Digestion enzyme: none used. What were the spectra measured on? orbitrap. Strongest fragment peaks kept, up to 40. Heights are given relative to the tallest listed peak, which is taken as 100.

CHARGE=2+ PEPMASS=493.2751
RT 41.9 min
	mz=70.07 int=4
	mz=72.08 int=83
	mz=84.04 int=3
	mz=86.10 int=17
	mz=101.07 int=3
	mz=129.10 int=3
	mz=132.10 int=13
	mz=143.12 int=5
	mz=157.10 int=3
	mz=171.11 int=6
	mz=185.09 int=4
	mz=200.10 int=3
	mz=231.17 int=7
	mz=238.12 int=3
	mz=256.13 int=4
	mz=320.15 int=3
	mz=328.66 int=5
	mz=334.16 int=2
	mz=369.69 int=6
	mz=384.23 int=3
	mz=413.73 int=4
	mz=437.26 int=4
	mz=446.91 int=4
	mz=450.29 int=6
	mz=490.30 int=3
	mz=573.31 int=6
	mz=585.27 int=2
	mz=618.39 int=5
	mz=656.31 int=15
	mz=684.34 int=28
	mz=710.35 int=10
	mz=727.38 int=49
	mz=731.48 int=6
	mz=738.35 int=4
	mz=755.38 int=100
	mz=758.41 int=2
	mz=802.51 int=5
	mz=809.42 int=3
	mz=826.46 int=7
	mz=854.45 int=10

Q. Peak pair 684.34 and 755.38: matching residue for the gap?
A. The distance between the peaks is 71.04, which fits the residue mass of alanine (A), 71.04.

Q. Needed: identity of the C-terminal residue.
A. Leucine or isoleucine (L/I)

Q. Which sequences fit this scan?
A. VQRDGQAVL
Probability: 99%

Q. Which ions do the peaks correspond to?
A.
- y1 +L, 132.10
- y2 +V, 231.17
- y7, 758.41
- b3 +VQR, 384.23
- b6 +DGQ, 684.34
- b7 +A, 755.38
- b8 +V, 854.45
- b6-17(2+), 334.16
- b7-17, 738.35
- a7, 727.38
- a8, 826.46
- int(AV-28), 143.12
- int(AV), 171.11
- int(QA), 200.10
- Imm-V, 72.08
- Imm-Q-17, 84.04
- Imm-L/I, 86.10
- Imm-Q, 101.07

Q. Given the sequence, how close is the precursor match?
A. Computed m/z 493.2749, giving +0.4 ppm error.

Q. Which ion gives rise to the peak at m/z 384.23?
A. The signal at m/z 384.23 corresponds to b3, namely the first 3 residues (VQR), charge 1+.

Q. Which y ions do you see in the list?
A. y1, y2 and y7.